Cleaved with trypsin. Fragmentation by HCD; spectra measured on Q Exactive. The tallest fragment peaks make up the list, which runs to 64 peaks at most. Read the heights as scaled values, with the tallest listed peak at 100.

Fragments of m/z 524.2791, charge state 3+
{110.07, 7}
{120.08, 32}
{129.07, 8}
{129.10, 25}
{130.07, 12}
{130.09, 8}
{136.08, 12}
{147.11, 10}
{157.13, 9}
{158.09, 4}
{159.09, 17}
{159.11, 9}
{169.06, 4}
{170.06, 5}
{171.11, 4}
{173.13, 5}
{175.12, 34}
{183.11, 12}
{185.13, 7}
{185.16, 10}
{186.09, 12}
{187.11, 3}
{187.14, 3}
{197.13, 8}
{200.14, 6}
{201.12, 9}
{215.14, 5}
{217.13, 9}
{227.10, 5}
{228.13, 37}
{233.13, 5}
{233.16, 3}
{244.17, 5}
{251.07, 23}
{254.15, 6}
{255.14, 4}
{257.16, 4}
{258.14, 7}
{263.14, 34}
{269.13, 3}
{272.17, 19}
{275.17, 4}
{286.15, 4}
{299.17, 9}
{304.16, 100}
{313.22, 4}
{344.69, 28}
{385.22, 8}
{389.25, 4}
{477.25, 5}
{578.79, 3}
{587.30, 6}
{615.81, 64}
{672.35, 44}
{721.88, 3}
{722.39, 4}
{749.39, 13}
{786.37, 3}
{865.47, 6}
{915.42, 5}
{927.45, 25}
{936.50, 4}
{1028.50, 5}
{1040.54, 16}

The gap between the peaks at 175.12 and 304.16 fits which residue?
Subtraction gives 129.04, which matches the residue mass of glutamate (E) (129.04).

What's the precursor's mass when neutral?
Using (m/z − 1.00728) × 3, the mass is 1569.815 Da.

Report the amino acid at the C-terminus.
Arginine, i.e. R.

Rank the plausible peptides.
AGVLGQLEDLRDER
Confidence: 99%

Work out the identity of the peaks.
y1	175.12
y2	304.16
y5^2	344.69
y9^2	587.30
y10^2	615.81
y11^2	672.35
y12^2	721.88
b2	129.07
b3	228.13
y1-NH3	158.09
y2-H2O	286.15
y6-NH3	786.37
y7-NH3	915.42
y8-NH3	1028.50
y9-NH3^2	578.79
a3	200.14
int(LG)	171.11
int(GQ)	186.09
int(LGQ)	299.17
int(DLR)	385.22
y12^2 isotope	722.39

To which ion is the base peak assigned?
Identity of m/z 304.16: y2 - the last 2 residues (ER), charge 1+.

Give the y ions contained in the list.
y1, y2, y5, y9, y10, y11 and y12.

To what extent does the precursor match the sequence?
Calc. m/z 524.2776, error +2.8 ppm.